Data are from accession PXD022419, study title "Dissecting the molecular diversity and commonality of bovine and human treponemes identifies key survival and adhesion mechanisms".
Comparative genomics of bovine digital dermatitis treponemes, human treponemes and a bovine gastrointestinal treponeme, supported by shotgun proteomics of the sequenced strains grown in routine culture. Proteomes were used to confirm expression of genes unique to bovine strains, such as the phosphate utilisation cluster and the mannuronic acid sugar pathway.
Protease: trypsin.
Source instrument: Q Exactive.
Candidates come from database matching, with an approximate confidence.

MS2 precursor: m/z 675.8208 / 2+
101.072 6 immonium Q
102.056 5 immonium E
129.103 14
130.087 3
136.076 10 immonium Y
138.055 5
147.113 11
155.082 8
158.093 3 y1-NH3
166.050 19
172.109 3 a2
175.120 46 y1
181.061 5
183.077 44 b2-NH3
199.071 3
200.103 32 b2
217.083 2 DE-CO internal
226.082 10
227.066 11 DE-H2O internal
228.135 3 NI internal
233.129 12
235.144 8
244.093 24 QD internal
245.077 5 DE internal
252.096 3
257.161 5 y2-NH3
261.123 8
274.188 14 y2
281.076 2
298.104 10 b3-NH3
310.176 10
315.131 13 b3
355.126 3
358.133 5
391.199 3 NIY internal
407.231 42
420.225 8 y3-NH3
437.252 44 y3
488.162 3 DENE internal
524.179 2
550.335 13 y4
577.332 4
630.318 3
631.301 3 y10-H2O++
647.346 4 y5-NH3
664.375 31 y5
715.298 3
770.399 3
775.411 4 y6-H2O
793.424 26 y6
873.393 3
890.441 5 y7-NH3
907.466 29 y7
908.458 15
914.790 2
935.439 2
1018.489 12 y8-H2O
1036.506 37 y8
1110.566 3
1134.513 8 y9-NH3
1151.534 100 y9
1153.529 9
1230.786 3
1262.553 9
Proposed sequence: AQDENENIYVR
Confidence: high
Calculated mass: 1349.6212 Da
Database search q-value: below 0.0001
Residues whose order the peaks leave open: A1-Q2